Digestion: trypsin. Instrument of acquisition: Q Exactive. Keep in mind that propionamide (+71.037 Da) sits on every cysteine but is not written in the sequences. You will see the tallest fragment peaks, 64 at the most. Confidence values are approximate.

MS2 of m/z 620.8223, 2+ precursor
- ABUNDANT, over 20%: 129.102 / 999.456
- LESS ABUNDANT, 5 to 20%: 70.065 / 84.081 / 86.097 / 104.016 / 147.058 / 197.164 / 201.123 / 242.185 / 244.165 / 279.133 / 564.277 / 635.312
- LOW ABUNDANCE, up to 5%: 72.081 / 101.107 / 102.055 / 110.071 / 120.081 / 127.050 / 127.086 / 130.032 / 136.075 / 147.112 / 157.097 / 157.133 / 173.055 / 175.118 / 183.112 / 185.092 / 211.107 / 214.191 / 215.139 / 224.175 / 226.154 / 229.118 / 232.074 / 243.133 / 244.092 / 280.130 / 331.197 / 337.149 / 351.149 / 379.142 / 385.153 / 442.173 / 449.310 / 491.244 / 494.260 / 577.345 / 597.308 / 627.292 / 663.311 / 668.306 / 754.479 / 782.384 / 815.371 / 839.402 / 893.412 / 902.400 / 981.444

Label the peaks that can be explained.
147.112 y1
244.165 y2
331.197 y3
494.260 y4
668.306 y5
815.371 y6
902.400 y7
999.456 y8
242.185 b2
129.102 y1-H2O
226.154 y2-H2O
981.444 y8-H2O
224.175 b2-H2O
893.412 b7-NH3
101.107 a1
214.191 a2
70.065 imm P
84.081 imm K-NH3
86.097 imm L/I
120.081 imm F
136.075 imm Y

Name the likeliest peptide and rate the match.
{"KIPSFCYSPK": 0.99}
Likely co-fragmented peptide: EVCGFAPYER [z=2] - y1 175.118, b2 229.118, y4 564.277, y5 635.312, y6 782.384, y7 839.402